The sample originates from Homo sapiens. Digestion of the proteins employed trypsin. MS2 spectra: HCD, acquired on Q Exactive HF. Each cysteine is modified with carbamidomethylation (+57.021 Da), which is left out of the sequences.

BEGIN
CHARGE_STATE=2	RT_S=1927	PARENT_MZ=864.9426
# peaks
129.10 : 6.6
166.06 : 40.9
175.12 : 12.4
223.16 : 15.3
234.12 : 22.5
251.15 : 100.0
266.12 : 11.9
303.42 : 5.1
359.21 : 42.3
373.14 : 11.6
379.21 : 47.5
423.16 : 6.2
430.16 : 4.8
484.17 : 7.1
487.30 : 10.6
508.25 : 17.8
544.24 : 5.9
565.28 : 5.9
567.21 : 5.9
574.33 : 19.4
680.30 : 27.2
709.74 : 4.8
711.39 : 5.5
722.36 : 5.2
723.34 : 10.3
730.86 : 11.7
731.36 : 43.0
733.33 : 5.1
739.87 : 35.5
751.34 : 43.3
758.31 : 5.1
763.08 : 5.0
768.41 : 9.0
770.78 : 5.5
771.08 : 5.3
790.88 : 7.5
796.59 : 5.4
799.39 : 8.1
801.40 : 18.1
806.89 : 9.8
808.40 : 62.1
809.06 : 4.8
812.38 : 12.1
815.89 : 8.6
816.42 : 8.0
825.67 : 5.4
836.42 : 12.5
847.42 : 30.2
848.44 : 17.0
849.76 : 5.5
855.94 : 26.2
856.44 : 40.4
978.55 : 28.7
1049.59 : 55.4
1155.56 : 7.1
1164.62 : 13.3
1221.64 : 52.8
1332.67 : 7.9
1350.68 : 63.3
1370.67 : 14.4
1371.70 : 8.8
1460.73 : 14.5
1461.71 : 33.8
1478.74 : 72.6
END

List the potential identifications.
#1 IHQEGDALPGHSKPSR: 99%

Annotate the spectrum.
b_2 251.15
y_14 1478.74
y_13 1350.68
y_15++ 808.40
y_10 1049.59
y_12 1221.64
b_3 379.21
b_7 751.34
y_14-NH3++ 731.36
y_3 359.21
parent-NH3++ 856.44
y_14++ 739.87
y_14-NH3 1461.71
y_9 978.55
b_6 680.30
parent-H2O++ 855.94
y_5 574.33
b_4 508.25
y_8-NH3 848.44
a_2 223.16
y_14-H2O 1460.73
b_13 1370.67
y_11 1164.62
y_1 175.12
int(HQ) 266.12
y_14-H2O++ 730.86
int(EGDA) 373.14
y_4 487.30
a_7 723.34
y_7 768.41
y_15-H2O++ 799.39
y_13-H2O 1332.67
b_11 1155.56
b_5 565.28
y_6 711.39
b_7-H2O 733.33
int(QEGD) 430.16